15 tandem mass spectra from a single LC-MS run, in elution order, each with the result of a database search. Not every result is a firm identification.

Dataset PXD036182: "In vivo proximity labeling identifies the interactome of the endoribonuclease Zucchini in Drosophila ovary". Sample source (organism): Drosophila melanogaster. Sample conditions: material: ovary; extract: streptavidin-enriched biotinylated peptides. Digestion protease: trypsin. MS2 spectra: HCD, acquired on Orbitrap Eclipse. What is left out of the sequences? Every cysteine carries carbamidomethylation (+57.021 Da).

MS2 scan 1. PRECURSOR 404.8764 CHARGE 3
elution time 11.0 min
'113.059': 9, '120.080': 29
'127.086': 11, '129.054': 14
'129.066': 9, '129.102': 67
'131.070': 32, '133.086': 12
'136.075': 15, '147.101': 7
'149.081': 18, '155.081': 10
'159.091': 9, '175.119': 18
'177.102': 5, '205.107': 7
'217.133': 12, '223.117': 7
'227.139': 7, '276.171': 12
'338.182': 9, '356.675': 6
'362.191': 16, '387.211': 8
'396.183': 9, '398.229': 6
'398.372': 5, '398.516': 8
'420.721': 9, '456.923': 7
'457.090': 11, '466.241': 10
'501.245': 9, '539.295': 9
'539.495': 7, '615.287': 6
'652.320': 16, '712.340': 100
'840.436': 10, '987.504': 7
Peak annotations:
| m/z | ion |
|---|---|
| 175.119 | y1 +R |
| 338.182 | y2 +Y |
| 501.245 | y3 +Y |
| 615.287 | y4 +N |
| 712.340 | y5 +P |
| 356.675 | y5^2+ |
| 840.436 | y6 +K |
| 420.721 | y6^2+ |
| 987.504 | y7 +F |
| 362.191 | y8^3+ +P |
| 129.066 | b2 +AG |
| 120.080 | F immonium |
| 136.075 | Y immonium |
Best candidate: AGPFKPNYYR
Probability: 99%

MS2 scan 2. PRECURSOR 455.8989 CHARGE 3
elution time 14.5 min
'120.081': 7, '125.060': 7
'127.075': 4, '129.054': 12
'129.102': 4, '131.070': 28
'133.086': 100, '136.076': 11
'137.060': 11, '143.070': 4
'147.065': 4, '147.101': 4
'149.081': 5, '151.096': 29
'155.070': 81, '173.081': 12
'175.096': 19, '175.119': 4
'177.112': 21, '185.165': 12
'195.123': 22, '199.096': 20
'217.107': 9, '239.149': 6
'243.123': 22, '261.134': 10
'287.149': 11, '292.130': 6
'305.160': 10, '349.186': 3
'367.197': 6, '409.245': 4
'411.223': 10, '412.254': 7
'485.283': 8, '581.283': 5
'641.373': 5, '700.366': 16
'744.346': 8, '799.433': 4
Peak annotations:
| m/z | ion |
|---|---|
| 175.119 | y1 +R |
| 581.283 | y4 +GYW |
| 744.346 | y5 +Y |
| 485.283 | b5 |
| 136.076 | Y immonium |
Best candidate: RGTGIHYGYWR
Probability: 90%

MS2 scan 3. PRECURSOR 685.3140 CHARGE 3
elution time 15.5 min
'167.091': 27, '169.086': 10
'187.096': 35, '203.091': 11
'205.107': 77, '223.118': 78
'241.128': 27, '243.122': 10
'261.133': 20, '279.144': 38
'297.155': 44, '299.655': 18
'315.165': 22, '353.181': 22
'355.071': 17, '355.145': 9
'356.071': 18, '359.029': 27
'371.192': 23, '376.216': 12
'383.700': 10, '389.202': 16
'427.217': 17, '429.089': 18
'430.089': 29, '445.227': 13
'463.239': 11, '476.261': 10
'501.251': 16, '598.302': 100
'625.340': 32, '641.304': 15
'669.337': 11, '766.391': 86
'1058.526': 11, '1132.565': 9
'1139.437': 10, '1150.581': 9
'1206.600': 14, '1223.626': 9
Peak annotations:
| m/z | ion |
|---|---|
| 501.251 | y4 |
| 598.302 | y5 +P |
| 299.655 | y5^2+ |
| 669.337 | y6 +A |
| 766.391 | y7 +P |
| 383.700 | y7^2+ |
| 355.145 | internal PPC |
Best candidate: SAYGGSSGGYGGSSIPAPPCPK
Probability: 60%

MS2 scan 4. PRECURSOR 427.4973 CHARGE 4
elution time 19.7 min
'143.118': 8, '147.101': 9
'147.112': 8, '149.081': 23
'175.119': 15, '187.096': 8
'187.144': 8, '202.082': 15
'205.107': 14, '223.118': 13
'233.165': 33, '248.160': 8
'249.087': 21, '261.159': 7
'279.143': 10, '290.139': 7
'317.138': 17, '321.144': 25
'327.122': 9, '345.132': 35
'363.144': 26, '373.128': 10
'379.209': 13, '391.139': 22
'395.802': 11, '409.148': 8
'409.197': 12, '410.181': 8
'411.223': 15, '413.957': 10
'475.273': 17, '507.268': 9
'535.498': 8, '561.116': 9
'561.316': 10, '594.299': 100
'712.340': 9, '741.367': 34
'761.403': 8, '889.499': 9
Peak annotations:
| m/z | ion |
|---|---|
| 147.112 | y1 +K |
| 248.160 | y2 +T |
| 761.403 | y7 |
| 889.499 | y8 +K |
Best candidate: YSNIVLKKADVDLTK
Probability: 90%

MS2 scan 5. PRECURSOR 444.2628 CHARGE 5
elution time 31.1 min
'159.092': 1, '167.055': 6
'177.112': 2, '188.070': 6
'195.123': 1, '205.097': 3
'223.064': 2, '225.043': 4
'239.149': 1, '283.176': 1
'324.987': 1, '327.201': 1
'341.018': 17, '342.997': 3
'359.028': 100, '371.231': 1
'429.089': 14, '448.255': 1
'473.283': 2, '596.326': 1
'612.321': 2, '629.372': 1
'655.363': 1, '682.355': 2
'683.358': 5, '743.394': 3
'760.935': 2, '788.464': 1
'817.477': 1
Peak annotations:
| m/z | ion |
|---|---|
| 473.283 | y4 |
| 629.372 | y6 +GV |
| 760.935 | y14^2+ |
| 817.477 | y15^2+ +I |
Best candidate: GLTPSKIGIILRDSHGVAQVR
Probability: 60%

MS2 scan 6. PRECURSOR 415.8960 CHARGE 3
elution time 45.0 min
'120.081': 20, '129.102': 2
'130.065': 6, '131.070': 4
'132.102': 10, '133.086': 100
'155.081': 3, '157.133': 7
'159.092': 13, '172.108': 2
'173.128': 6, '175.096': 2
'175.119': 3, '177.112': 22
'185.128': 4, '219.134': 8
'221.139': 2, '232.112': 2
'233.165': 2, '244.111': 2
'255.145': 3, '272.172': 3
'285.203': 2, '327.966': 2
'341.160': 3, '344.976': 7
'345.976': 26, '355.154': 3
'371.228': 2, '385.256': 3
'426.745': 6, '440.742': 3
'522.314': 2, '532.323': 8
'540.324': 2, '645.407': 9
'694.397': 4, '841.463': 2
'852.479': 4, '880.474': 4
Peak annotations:
| m/z | ion |
|---|---|
| 132.102 | y1 +I |
| 219.134 | y2 +S |
| 285.203 | b2 +KR |
| 540.324 | b5 +PGT |
| 694.397 | b7 +PG |
| 880.474 | b8 +W |
| 440.742 | b8^2+ |
| 522.314 | b5-18 |
| 852.479 | a8 |
| 341.160 | internal PGW |
| 120.081 | F immonium |
| 159.092 | W immonium |
Best candidate: KRPGTPGWFSI
Probability: 99%

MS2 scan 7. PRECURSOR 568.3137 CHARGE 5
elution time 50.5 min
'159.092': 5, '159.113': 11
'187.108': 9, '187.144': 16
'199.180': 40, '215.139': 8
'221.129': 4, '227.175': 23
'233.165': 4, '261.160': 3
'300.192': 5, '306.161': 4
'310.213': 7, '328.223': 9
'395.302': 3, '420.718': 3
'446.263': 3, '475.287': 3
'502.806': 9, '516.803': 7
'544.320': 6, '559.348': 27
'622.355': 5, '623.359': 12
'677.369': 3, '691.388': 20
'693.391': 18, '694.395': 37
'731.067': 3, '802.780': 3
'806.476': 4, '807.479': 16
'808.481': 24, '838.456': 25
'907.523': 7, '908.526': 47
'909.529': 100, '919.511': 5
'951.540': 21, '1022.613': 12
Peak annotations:
| m/z | ion |
|---|---|
| 677.369 | y5 |
| 420.718 | y6^2+ +Y |
| 731.067 | y18^3+ |
| 306.161 | a2 |
| 159.092 | W immonium |
Best candidate: WFVTILNQKQVQAVVKDYKLCEK
Probability: 60%
Likely interfering peptide: LLTIAFNTLK [z=2] - b2 227.175, b3 328.223, y4 475.287, y5 622.355, y6 693.391, y7 806.476, y8 907.523

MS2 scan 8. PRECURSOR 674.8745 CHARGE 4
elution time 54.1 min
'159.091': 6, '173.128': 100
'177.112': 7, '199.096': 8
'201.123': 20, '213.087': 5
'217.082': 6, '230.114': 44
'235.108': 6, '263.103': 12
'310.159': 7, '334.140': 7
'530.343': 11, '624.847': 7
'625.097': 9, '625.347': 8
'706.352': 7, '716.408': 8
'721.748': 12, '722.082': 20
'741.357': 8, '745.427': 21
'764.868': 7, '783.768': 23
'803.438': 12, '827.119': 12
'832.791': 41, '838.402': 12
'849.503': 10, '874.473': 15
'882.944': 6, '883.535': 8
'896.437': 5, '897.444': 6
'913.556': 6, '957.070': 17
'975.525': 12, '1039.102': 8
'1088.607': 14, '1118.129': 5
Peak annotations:
| m/z | ion |
|---|---|
| 530.343 | y4 |
| 716.408 | y6 +AD |
| 803.438 | y7 +S |
| 874.473 | y8 +A |
| 975.525 | y9 +T |
| 1088.607 | y10 +L |
| 849.503 | y15^2+ |
| 913.556 | y16^2+ +K |
| 957.070 | y17^2+ +S |
| 721.748 | y19^3+ +SY |
| 745.427 | y20^3+ +A |
| 783.768 | y21^3+ +D |
| 832.791 | y22^3+ +F |
| 624.847 | y22^4+ |
| 201.123 | b2 +SI |
| 173.128 | a2 |
| 230.114 | internal ASA |
| 235.108 | internal FD-28 |
| 263.103 | internal FD |
| 334.140 | internal FDA |
| 625.097 | y22^4+ isotope |
| 625.347 | y22^4+ 2nd isotope |
| 722.082 | y19^3+ isotope |
Best candidate: SIFDASYSKLNRLILTASADKNLR
Probability: 99%

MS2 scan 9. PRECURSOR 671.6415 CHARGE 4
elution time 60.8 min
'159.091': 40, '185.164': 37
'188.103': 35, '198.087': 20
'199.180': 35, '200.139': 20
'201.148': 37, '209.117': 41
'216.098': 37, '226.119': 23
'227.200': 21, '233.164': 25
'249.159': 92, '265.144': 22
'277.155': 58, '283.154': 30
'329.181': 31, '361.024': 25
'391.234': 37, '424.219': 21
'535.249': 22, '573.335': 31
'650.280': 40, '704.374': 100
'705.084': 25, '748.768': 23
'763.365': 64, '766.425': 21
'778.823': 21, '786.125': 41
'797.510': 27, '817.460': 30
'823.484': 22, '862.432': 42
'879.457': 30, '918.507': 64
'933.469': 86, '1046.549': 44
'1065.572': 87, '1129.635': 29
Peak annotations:
| m/z | ion |
|---|---|
| 535.249 | y4 |
| 650.280 | y5 +D |
| 763.365 | y6 +L |
| 862.432 | y7 +V |
| 933.469 | y8 +A |
| 1046.549 | y9 +L |
| 705.084 | y20^3+ |
| 823.484 | y23^3+ +LIE |
| 216.098 | b2 +NT |
| 329.181 | b3 +L |
| 198.087 | b2-18 |
| 188.103 | a2 |
Best candidate: NTLIEALSKKGIAVAKLAVLDDCIK
Probability: 90%
Likely interfering peptide: YIFTIMSPLTR [z=2] - b2 277.155, b3 424.219, y5 573.335, y6 704.374, y7 817.460, y8 918.507, y9 1065.572

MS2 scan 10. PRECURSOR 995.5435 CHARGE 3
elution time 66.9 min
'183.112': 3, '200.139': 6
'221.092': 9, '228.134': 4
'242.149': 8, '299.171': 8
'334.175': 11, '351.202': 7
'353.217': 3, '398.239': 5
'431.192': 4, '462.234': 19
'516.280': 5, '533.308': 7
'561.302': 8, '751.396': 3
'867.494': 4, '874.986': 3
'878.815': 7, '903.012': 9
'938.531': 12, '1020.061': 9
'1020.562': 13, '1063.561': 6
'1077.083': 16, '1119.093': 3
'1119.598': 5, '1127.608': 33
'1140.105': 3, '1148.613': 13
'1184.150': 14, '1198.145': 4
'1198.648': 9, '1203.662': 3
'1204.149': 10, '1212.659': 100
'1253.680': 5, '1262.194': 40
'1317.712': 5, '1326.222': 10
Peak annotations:
| m/z | ion |
|---|---|
| 867.494 | y15^2+ |
| 903.012 | y16^2+ +A |
| 938.531 | y17^2+ +A |
| 1020.061 | y18^2+ +Y |
| 1077.083 | y19^2+ +N |
| 1127.608 | y20^2+ +T |
| 1184.150 | y21^2+ +L |
| 1212.659 | y22^2+ +G |
| 1262.194 | y23^2+ +V |
| 1326.222 | y24^2+ +Q |
| 221.092 | b2 +YG |
| 334.175 | b3 +I |
| 462.234 | b4 +Q |
| 561.302 | b5 +V |
| 1119.093 | y20-17^2+ |
| 1203.662 | y22-18^2+ |
| 1204.149 | y22-17^2+ |
| 1253.680 | y23-17^2+ |
| 1317.712 | y24-17^2+ |
| 533.308 | a5 |
| 200.139 | internal QV-28 |
| 228.134 | internal QV |
| 242.149 | internal IQ |
| 299.171 | internal GIQ |
| 398.239 | internal GIQV |
| 1020.562 | y18^2+ isotope |
| 1119.598 | y20-17^2+ isotope |
Best candidate: YGIQVGLTNYAAAYCTGLLVARRVLNK
Probability: 90%

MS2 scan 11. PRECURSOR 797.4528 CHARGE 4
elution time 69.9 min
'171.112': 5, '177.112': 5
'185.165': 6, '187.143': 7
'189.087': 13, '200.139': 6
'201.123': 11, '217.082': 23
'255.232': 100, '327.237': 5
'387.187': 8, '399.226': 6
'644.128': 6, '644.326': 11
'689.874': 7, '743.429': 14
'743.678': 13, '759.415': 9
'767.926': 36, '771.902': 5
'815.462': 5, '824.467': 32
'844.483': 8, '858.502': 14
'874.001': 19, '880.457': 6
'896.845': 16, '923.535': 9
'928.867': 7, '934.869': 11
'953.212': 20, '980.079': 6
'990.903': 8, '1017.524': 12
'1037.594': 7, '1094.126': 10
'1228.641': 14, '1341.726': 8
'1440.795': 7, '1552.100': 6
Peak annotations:
| m/z | ion |
|---|---|
| 767.926 | y14^2+ |
| 824.467 | y15^2+ +I |
| 874.001 | y16^2+ +V |
| 923.535 | y17^2+ +V |
| 980.079 | y18^2+ +I |
| 1037.594 | y19^2+ +D |
| 1094.126 | y20^2+ +L |
| 953.212 | y27^3+ |
| 990.903 | y28^3+ +I |
| 743.429 | y28^4+ |
| 217.082 | b2 +SE |
| 387.187 | b4 +IG |
| 1228.641 | b12 |
| 1341.726 | b13 +I |
| 1440.795 | b14 +V |
| 759.415 | y14-17^2+ |
| 815.462 | y15-18^2+ |
| 189.087 | a2 |
| 171.112 | internal IG |
| 399.226 | internal IGLD |
| 743.678 | y28^4+ isotope |
Best candidate: SEIGLDSGLKLDIVVIGSVVVSREGYRIGR
Probability: 90%

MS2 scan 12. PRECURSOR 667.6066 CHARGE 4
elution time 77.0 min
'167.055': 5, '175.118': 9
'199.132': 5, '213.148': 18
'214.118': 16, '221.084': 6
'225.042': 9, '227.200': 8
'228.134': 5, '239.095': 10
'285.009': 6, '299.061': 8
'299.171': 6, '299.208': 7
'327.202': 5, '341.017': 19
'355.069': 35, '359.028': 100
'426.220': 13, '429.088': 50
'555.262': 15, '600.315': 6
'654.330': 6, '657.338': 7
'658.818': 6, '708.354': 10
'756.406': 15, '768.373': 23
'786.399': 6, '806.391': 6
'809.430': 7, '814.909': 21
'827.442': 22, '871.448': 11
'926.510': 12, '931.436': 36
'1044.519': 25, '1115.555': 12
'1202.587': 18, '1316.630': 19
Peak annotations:
| m/z | ion |
|---|---|
| 175.118 | y1 +R |
| 426.220 | y4 +GGH |
| 555.262 | y5 +E |
| 654.330 | y6 +V |
| 768.373 | y7 +N |
| 931.436 | y8 +Y |
| 1044.519 | y9 +L |
| 1115.555 | y10 +A |
| 1202.587 | y11 +S |
| 1316.630 | y12 +N |
| 658.818 | y12^2+ |
| 708.354 | y13^2+ +V |
| 786.399 | y15^2+ +GV |
| 814.909 | y16^2+ +G |
| 871.448 | y17^2+ +L |
| 299.171 | b3 +IGQ |
| 600.315 | b6 +MGL |
| 657.338 | b7 +G |
| 756.406 | b8 +V |
| 827.442 | b9 +A |
| 926.510 | b10 +V |
| 806.391 | y16-17^2+ |
| 809.430 | b9-18 |
| 214.118 | internal VN |
| 228.134 | internal GLG |
| 327.202 | internal GLGV |
Best candidate: IGQMGLGVAVLGGVVNSALYNVEGGHR
Probability: 99%

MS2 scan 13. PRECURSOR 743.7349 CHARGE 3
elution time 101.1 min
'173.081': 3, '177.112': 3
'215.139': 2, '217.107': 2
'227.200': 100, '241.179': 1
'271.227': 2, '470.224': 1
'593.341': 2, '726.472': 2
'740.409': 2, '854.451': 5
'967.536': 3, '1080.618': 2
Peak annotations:
| m/z | ion |
|---|---|
| 593.341 | y5 |
| 740.409 | y6 +F |
| 854.451 | y7 +N |
| 967.536 | y8 +L |
| 1080.618 | y9 +L |
| 470.224 | b5-18 |
| 215.139 | a2 |
Best candidate: EISSALSYGLQLLNFSAIFR
Probability: 90%

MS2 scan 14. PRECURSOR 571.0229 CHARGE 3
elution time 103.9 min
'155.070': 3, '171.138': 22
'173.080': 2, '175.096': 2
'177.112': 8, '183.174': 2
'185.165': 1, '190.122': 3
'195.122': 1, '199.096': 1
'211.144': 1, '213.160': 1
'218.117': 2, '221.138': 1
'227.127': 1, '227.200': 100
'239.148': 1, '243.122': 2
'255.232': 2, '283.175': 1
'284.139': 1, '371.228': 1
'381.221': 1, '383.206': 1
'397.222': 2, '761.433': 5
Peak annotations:
| m/z | ion |
|---|---|
| 761.433 | y6 |
| 381.221 | y6^2+ |
| 213.160 | b2 +LV |
| 185.165 | a2 |
Best candidate: LVLPLLTTVPWLFAK
Probability: 60%

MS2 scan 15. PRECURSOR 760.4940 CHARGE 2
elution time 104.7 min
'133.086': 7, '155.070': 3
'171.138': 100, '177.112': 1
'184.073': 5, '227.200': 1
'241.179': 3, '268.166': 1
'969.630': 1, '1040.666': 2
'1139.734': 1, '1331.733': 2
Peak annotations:
| m/z | ion |
|---|---|
| 969.630 | y9 |
| 1040.666 | y10 +A |
| 1139.734 | y11 +V |
| 268.166 | b3 +APV |
Best candidate: APVLVALALIELGLK
Probability: 90%